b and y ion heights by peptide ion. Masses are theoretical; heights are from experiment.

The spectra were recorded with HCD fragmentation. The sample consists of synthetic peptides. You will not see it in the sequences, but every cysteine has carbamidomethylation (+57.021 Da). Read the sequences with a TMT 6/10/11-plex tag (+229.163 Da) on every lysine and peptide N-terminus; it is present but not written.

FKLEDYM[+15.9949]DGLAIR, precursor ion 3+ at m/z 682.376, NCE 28
(175.119 285) y1; (488.815 285) b4++; (529.346 642) y5; (546.329 999) b5++; (627.860 71) b6++
(701.378 71) b7++; (758.892 500) b8++; (787.402 71) b9++; (843.944 71) b10++; (879.463 143) b11++
(936.005 71) b12++; (954.471 143) y8

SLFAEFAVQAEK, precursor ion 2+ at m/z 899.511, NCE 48
(317.202 999) b1; (376.276 190) y1; (430.286 599) b2; (505.318 60) y2; (576.355 100) y3
(577.355 509) b3; (648.392 340) b4; (704.414 20) y4; (777.434 390) b5; (803.482 20) y5
(924.503 100) b6; (995.540 50) b7

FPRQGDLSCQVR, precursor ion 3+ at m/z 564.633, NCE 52
(175.119 679) y1; (274.187 110) y2; (315.700 130) b3++; (377.239 999) b1; (379.729 20) b4++
(402.246 90) y3; (408.240 20) b5++; (465.753 899) b6++; (474.291 40) b2; (522.295 40) b7++
(562.277 120) y4; (565.811 60) b8++; (630.393 40) b3; (649.309 190) y5; (658.330 30) y11++
(762.393 200) y6; (877.420 40) y7; (930.500 40) b6; (934.441 60) y8; (1062.500 40) y9

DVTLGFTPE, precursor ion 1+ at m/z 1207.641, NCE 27
(245.113 20) y2; (345.197 30) b1; (444.266 70) b2; (545.313 130) b3; (658.397 230) b4
(715.419 200) b5; (862.487 490) b6; (963.535 999) b7; (1060.588 10) b8

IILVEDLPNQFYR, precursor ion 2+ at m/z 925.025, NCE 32
(175.119 150) y1; (338.182 40) y2; (343.254 759) b1; (456.338 609) b2; (485.251 40) y3
(569.422 500) b3; (613.309 30) y4; (668.491 290) b4; (727.352 20) y5; (797.533 160) b5
(824.405 290) y6; (912.560 779) b6; (937.489 999) y7; (1025.644 290) b7; (1052.516 170) y8
(1181.559 250) y9; (1236.740 20) b9; (1280.627 270) y10; (1364.799 30) b10; (1393.711 320) y11
(1506.795 360) y12; (1511.867 10) b11; (1674.930 20) b12

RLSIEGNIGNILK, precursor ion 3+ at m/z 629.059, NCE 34
(376.276 619) y1; (414.761 190) b5++; (443.271 48) b6++; (489.360 999) y2; (500.293 619) b7++
(556.835 333) b8++; (585.346 476) b9++; (602.444 190) y3; (642.367 951) b10++; (698.909 285) b11++
(716.487 190) y4; (755.451 95) b12++; (773.508 428) y5; (828.514 48) b5; (999.578 143) b7
(1283.727 48) b10

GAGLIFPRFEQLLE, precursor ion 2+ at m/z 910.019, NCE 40
(148.060 50) y1; (261.145 90) y2; (287.192 310) b1; (358.229 180) b2; (374.229 20) y3
(415.250 410) b3; (502.287 30) y4; (521.324 120) b8++; (528.334 819) b4; (641.418 999) b5
(659.379 170) b10++; (723.409 370) b11++; (779.951 180) b12++; (788.487 829) b6; (836.493 90) b13++
(1031.552 230) y8; (1178.620 120) y9; (1291.704 60) y10; (1404.789 30) y11; (1461.810 60) y12
(1532.847 40) y13

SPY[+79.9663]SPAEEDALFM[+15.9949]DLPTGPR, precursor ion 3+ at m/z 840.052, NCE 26
(317.202 100) b1; (329.193 100) y3; (525.258 190) y9++; (527.294 999) y5; (640.378 220) y6
(657.285 80) b3; (744.317 340) b4; (755.405 260) y7; (902.440 340) y8; (912.407 480) b6
(1041.449 180) b7; (1049.508 549) y9; (1162.593 180) y10; (1170.492 100) b8; (1285.519 110) b9
(1348.657 70) y12; (1356.556 210) b10

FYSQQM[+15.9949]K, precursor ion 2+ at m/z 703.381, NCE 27
(376.276 363) y1; (377.239 999) b1; (523.311 182) y2; (540.302 454) b2; (627.334 272) b3
(651.370 182) y3; (755.393 182) b4; (779.428 91) y4; (866.460 182) y5; (883.451 182) b5
(1029.524 182) y6

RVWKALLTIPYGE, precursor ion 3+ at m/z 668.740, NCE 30
(148.060 90) y1; (205.082 190) y2; (368.145 90) y3; (465.198 779) y4; (514.842 10) b4++
(550.361 20) b5++; (578.282 40) y5; (606.903 80) b6++; (663.445 190) b7++; (713.969 999) b8++
(770.511 939) b9++; (819.037 30) b10++; (900.569 120) b11++; (929.079 40) b12++

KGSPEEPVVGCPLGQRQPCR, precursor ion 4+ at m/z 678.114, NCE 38
(175.119 519) y1; (294.218 80) b1++; (322.728 80) b2++; (335.150 20) y2; (366.244 410) b3++
(414.771 20) b4++; (432.202 200) y3; (451.225 30) y7++; (479.292 579) b5++; (543.813 999) b6++
(556.293 100) y9++; (560.261 100) y4; (587.428 70) b1; (592.340 480) b7++; (636.308 20) y10++
(641.874 579) b8++; (664.819 140) y11++; (691.408 130) b9++; (714.353 190) y12++; (716.362 30) y5
(719.919 160) b10++; (731.482 100) b3; (763.888 70) y13++; (799.934 30) b11++; (812.414 410) y14++
(876.935 50) y15++; (957.577 50) b5; (989.983 50) y17++; (1086.620 100) b6

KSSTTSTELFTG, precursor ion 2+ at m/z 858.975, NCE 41
(177.087 100) y2; (324.155 10) y3; (525.813 450) b6++; (576.337 480) b7++; (587.428 90) b1
(640.859 999) b8++; (674.460 20) b2; (697.401 100) b9++; (761.492 30) b3; (862.540 40) b4
(963.588 50) b5; (1050.620 40) b6; (1151.667 30) b7; (1280.710 90) b8